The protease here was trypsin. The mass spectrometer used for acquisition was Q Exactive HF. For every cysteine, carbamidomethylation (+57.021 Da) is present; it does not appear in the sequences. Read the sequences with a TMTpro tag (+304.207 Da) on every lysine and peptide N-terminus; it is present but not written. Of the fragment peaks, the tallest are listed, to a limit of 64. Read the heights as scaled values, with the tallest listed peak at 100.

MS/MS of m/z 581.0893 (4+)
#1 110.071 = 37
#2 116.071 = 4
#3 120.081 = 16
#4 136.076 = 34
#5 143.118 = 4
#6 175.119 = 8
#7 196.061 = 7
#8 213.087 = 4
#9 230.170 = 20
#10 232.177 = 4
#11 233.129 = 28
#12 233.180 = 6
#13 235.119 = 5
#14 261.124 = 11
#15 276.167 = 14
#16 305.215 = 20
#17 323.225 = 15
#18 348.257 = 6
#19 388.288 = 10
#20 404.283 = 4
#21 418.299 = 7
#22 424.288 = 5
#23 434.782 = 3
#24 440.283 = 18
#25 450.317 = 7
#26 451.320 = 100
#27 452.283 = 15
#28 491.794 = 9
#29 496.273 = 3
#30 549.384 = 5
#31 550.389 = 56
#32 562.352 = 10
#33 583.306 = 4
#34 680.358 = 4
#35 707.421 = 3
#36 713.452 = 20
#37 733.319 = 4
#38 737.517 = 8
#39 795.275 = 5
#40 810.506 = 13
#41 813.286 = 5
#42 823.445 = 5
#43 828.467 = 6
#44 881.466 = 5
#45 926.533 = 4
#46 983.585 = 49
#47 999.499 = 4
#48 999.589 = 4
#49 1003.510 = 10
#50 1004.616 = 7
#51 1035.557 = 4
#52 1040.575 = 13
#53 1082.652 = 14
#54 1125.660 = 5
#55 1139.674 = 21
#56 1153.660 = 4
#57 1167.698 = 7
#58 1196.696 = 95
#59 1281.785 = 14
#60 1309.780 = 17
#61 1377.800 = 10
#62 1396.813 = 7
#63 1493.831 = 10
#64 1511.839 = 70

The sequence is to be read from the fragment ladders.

The precursor at m/z 581.0893 with charge 4+ has a neutral mass of 2320.328 Da.

y series from the C-terminal end, starting value H2O + H+ (19.018):
y1 451.320: +432.302 = K(+304.21)
y2 550.389: +99.069 = V
y3 713.452: +163.063 = Y
y4 810.506: +97.054 = P
From the end of the y ladder to the whole peptide (MH+): 1510.83 = an unread stretch

Here is the b series, read from the N-terminus and starting from a proton (1.007):
b1 737.517: +736.510 = K(+304.21) with the terminal +304.21
b3 983.585: +246.068 = a gap consistent with D + M
b4 1082.652: +99.067 = V
b5 1139.674: +57.022 = G
b6 1196.696: +57.022 = G
b7 1309.780: +113.084 = L/I
b8 1396.813: +87.033 = S
b9 1511.839: +115.026 = D

The steps fix K{246.068}VGGLSDPYVK, where a mass stands for residues that they leave open. I and L are not distinguished.

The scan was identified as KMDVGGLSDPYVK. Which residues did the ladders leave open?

MD weighs 246.067, for the gap of 246.068.
Calculated mass 2320.328 Da; observed 2320.328 Da.

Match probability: 99%
Peak annotations: immonium Y = 136.076, internal DP = 213.087, internal PY-CO = 233.129, internal PY = 261.124, whole tag = 305.215, b2++ = 434.782, y1+ = 451.320, y2+ = 550.389, y3+ = 713.452, b1+ = 737.517, y4+ = 810.506, b3+ = 983.585, b4+ = 1082.652, b5+ = 1139.674, b6+ = 1196.696, a7+ = 1281.785, b7+ = 1309.780, b8+ = 1396.813, b9-H2O+ = 1493.831, b9+ = 1511.839